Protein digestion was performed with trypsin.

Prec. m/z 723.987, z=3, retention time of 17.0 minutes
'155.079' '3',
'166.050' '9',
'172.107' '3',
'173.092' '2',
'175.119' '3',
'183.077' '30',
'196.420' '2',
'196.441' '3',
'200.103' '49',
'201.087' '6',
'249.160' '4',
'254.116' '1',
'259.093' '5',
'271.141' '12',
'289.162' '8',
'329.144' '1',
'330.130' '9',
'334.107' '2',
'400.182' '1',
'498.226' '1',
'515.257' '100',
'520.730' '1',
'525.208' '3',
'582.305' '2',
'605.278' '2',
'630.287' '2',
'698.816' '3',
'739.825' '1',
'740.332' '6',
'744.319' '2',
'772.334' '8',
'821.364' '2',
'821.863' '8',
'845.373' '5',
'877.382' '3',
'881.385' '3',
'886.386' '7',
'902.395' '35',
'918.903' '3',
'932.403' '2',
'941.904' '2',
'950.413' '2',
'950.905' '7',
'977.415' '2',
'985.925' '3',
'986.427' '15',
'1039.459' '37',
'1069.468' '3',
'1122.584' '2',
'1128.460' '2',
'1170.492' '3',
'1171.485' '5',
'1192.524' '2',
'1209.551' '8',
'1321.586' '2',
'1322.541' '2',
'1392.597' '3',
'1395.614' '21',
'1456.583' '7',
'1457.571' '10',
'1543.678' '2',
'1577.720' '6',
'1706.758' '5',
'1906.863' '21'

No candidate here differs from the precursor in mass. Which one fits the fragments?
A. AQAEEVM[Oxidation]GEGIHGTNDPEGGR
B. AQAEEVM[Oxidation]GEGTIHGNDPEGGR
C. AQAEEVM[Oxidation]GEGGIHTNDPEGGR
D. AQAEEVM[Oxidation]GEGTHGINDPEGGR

Option A: AQAEEVM[Oxidation]GEGIHGTNDPEGGR. Totals of matched b and y ions: 17 for A, 14 for B, 15 for C and 14 for D.

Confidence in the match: almost certain, 99%
Annotation:
y_5	515.257
b_2	200.103
y_10	1039.459
y_9	902.395
b_2-17	183.077
y_14	1395.614
b_3	271.141
AEE internal	330.130
y_3	289.162
y_12	1209.551
AE internal	201.087
y_16-64	1577.720
y_8	845.373
EE internal	259.093
y_1	175.119
y_19^2	985.925
a_2	172.107
y_17-17^2	877.382
y_12-17	1192.524
y_7	744.319
y_18-17^2	941.904
y_12^2	605.278
y_6	630.287
y_18^2	950.413
y_13-17	1321.586
y_19-17^2	977.415
b_18-18^2	932.403
AE-28 internal	173.092
y_16^2	821.364
M[Oxidation]GE internal	334.107
b_4	400.182
b_3-17	254.116
QAE internal	329.144
y_5-17	498.226